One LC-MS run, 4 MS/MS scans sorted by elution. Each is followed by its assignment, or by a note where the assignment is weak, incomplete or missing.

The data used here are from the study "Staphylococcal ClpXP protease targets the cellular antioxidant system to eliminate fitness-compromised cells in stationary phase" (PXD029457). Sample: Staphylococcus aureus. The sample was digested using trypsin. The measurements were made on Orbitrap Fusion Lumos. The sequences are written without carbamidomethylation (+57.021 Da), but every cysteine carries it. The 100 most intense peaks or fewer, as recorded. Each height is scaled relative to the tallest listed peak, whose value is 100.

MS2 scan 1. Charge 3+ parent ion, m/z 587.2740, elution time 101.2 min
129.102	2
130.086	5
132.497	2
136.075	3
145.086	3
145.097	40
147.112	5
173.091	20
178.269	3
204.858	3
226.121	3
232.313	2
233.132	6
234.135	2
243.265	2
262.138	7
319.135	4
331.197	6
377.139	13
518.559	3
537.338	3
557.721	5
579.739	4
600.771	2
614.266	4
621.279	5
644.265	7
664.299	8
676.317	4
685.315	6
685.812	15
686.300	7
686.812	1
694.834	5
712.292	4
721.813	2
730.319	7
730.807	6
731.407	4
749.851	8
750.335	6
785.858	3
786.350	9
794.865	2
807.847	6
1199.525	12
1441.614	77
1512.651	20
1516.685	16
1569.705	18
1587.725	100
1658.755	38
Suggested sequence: TAAEQVDYLEQLVDK with a calcium ion in place of two protons (+37.947 Da) (unlocalised), tentative, 40%
Matched peaks: 1587.725 y13, 145.097 a2, 1658.755 y14, 173.091 b2, 1569.705 y13-H2O, 1516.685 y12, 749.851 y12-H2O^2, 262.138 y2, 750.335 y12-NH3^2, 147.112 y1, 130.086 y1-NH3, 226.121 b3-H2O, 785.858 y13-NH3^2, 136.075 imm(Y), 129.102 y1-H2O

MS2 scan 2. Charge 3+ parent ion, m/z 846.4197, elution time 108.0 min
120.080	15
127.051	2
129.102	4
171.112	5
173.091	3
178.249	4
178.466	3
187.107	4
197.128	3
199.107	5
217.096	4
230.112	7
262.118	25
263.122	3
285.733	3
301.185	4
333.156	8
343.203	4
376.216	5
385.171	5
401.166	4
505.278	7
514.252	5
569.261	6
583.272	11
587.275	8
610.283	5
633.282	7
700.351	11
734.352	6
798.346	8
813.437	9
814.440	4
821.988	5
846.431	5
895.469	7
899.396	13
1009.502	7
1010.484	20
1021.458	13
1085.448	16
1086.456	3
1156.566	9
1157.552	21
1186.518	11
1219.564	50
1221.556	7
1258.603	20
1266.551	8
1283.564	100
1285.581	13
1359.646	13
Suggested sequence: VSN(+0.98)GDLIIITAGVPTGETGTTNM(+15.99)MK, tentative, 50% / VSN(+0.98)GDLIIITAGVPTGETGTTNMM(+15.99)K, tentative, 40%
The site of the modification is ambiguous.
Matched peaks (top candidate): 1283.564 y12, 1219.564 y12-CH4SO, 1085.448 y10, 1021.458 y10-CH4SO, 899.396 y8, 1186.518 y11, 700.351 b7, 813.437 b8, 798.346 y7, 587.275 b6, 1266.551 y12-NH3, 633.282 y12-H2O^2, 230.112 internal-TAG, 569.261 b6-H2O, 734.352 y7-CH4SO, 385.171 internal-PTGE, 814.440 b8 13C, 401.166 internal-N(+0.98)GDL, 187.107 b2, 129.102 y1-H2O, 1086.456 y10 13C

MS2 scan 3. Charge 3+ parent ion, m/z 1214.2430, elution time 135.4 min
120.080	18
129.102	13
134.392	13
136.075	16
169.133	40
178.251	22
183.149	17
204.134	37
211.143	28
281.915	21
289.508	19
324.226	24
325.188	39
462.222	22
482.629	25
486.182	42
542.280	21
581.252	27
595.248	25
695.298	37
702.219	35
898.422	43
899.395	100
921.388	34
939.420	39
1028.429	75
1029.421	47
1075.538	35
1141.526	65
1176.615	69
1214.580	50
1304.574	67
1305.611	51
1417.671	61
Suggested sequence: LEGFNSLQWPVQPDGTDEPILYLEGFNFDN(+0.98)GK, good, 90%
Modifications: deamidation on N30
Chemical formula: C167H238N38O54
Matched peaks: 899.395 y8, 1028.429 y9, 1304.574 y11, 1141.526 y10, 1417.671 y12, 486.182 internal-PDGTD, 325.188 internal-PVQ, 695.298 y6, 204.134 y2, 1075.538 b9, 211.143 internal-PI, 581.252 y5, 324.226 internal-PIL, 120.080 imm(F), 183.149 internal-PI-CO, 136.075 imm(Y), 129.102 y1-H2O

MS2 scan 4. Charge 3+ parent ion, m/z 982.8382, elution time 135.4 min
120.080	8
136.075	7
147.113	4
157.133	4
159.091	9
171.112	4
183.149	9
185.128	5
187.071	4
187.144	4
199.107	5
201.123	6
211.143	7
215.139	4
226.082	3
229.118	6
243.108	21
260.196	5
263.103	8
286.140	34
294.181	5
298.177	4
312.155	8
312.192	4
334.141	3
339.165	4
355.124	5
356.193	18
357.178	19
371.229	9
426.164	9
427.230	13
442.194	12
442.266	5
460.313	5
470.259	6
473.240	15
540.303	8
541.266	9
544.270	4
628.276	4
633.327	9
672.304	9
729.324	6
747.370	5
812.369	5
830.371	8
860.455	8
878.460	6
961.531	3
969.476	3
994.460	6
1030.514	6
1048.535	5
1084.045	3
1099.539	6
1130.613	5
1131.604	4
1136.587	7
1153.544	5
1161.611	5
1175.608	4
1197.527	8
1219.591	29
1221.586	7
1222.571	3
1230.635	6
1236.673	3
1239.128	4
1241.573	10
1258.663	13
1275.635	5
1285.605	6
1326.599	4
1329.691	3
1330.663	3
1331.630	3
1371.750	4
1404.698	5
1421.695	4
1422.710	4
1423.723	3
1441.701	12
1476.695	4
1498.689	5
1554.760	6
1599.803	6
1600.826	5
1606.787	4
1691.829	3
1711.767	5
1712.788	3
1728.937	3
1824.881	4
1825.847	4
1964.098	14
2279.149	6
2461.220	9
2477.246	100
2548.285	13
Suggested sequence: LGDLAPTLLDLLNVEQPEDMTGESLIK with a sodium ion in place of a proton (+21.982 Da) (unlocalised), good, 90%
Matched peaks: 2477.246 y22, 286.140 b3, 357.178 internal-VEQ, 2548.285 y23, 1241.573 y11, 540.303 internal-PTLLD, 860.455 y8-H2O, 878.460 y8, 470.259 b5, 2279.149 y20, 442.266 a5, 460.313 y4, 1498.689 y13, 1711.767 y15, 260.196 y2, 294.181 internal-PTL-H2O, 312.192 internal-PTL, 147.113 y1, 171.112 b2, 1824.881 y16, 187.144 y3^2, 339.165 internal-VEQ-H2O, 1239.128 y22^2, 969.476 y17^2